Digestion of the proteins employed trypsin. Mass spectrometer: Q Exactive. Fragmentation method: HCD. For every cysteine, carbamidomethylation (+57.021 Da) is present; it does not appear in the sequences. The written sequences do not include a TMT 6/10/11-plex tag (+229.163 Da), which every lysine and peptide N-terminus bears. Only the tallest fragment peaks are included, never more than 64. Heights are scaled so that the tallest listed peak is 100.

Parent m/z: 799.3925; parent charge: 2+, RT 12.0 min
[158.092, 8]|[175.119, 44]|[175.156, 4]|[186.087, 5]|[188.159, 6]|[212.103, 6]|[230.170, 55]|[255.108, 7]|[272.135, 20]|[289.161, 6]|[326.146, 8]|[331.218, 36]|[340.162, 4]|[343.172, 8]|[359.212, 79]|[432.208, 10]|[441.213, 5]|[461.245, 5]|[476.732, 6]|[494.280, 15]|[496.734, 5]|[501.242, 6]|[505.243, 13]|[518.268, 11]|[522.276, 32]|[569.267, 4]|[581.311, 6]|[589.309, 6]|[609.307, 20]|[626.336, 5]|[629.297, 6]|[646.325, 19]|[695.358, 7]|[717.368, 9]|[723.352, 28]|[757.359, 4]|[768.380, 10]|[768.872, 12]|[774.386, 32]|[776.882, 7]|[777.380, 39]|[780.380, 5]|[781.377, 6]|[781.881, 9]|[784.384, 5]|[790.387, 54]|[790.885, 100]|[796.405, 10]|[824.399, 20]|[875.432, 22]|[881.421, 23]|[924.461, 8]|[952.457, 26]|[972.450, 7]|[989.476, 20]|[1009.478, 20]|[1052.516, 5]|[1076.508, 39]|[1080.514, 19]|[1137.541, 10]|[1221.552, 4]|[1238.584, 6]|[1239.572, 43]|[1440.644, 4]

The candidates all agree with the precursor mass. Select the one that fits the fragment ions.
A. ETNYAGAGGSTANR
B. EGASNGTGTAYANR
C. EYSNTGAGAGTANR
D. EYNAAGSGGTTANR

Chosen: C (EYSNTGAGAGTANR). Compare the matched b and y ions: 8 for A, 6 for B, 23 for C and 9 for D.

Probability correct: 99%
Assigned peaks: y1-NH3+ 158.092; y1+ 175.119; internal AN 186.087; intact tag 230.170; y2-NH3+ 272.135; y2+ 289.161; a1+ 331.218; y3-NH3+ 343.172; b1+ 359.212; y4+ 461.245; a2+ 494.280; y5-NH3+ 501.242; y5+ 518.268; b2+ 522.276; a3+ 581.311; y6+ 589.309; b3+ 609.307; y7-NH3+ 629.297; y7+ 646.325; a4+ 695.358; y8+ 717.368; b4+ 723.352; y9-NH3+ 757.359; y9+ 774.386; prec-H2O++ 790.387; prec-NH3++ 790.885; a5+ 796.405; b5+ 824.399; y10+ 875.432; b6+ 881.421; a7+ 924.461; b7+ 952.457; y11-NH3+ 972.450; y11+ 989.476; b8+ 1009.478; a9+ 1052.516; y12+ 1076.508; b9+ 1080.514; b10+ 1137.541; b11-NH3+ 1221.552; b11+ 1238.584; y13+ 1239.572